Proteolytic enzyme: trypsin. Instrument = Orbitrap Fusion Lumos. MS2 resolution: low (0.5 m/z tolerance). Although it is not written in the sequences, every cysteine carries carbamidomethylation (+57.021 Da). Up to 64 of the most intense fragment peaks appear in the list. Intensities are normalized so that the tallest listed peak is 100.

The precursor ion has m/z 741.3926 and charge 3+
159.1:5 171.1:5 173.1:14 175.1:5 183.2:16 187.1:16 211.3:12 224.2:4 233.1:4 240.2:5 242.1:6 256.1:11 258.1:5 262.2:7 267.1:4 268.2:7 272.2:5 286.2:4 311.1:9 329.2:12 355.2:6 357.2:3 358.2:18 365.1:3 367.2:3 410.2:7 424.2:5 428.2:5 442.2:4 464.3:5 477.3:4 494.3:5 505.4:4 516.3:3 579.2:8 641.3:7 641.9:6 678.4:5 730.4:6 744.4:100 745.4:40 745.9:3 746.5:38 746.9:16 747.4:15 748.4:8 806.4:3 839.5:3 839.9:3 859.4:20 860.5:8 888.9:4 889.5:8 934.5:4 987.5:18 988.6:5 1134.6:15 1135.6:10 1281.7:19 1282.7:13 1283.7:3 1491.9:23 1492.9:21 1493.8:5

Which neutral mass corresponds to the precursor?
A neutral mass of 2221.156 Da follows from (m/z − 1.00728) × 3.

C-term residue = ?
That is arginine (R).

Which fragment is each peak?
* 173.1 = b2+
* 175.1 = y1+
* 242.1 = b3-H2O+
* 272.2 = y2-NH3+
* 329.2 = b4-H2O+
* 494.3 = y8++
* 516.3 = y4+
* 641.3 = y10++
* 744.4 = y6+
* 745.4 = y6+ isotope
* 839.5 = y14++
* 859.4 = y7+
* 860.5 = y7+ isotope
* 888.9 = y15++
* 987.5 = y8+
* 988.6 = y8+ isotope
* 1134.6 = y9+
* 1135.6 = y9+ isotope
* 1281.7 = y10+
* 1282.7 = y10+ isotope
* 1491.9 = y12+
* 1492.9 = y12+ isotope

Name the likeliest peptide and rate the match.
ATSSVVSVPIFFKDPMNINR - 99%

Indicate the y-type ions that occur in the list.
y1, y4, y6, y7, y8, y9, y10, y12, y14 and y15.

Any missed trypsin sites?
The chain stayed uncut after K13, which makes 1.

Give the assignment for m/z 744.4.
For m/z 744.4, the assignment is y6+: the last 6 residues (PMNINR), charge 1+.

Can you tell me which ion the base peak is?
m/z 744.4 represents y6+, namely the last 6 residues (PMNINR), charge 1+.